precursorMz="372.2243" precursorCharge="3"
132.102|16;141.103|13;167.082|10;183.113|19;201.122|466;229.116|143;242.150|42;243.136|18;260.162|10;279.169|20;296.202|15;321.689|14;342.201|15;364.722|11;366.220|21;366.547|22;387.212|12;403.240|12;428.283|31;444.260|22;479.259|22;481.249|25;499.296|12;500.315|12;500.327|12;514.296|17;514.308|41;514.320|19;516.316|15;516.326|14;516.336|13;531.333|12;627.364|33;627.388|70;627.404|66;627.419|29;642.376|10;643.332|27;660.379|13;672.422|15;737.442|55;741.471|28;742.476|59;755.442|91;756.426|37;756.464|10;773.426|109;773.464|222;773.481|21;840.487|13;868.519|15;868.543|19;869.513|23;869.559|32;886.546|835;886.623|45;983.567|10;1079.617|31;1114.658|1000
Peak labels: {"132.102": "y1", "260.162": "y2", "516.316": "y4", "672.422": "y5", "773.464": "y6", "886.546": "y7", "500.315": "y8 2+", "229.116": "b2", "342.201": "b3", "983.567": "b8", "242.150": "y2-H2O", "243.136": "y2-NH3", "499.296": "y4-NH3", "755.442": "y6-H2O", "756.426": "y6-NH3", "868.543": "y7-H2O", "869.513": "y7-NH3", "201.122": "a2", "366.220": "precursor-H2O 3+", "366.547": "precursor-NH3 3+", "1114.658": "precursor", "514.308": "internal TRQK"}
Putative peptide: DLITRQKQL
Confidence: confident
Molecular formula: C48H87N15O15
Monoisotopic mass: 1113.6506 Da
Explained intensity: 76%
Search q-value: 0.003
Protein: Mortality factor 4-like protein 1 (MORF4L1, Q9UBU8)
Protein positions: 212-220
Protein's organism: Homo sapiens
Residues whose order the peaks leave open: Q6-K7

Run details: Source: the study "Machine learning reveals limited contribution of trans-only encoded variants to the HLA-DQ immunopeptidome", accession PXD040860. Biological source: Homo sapiens. A protease was not used on the sample before the peptides were measured. The instrument was TripleTOF 5600.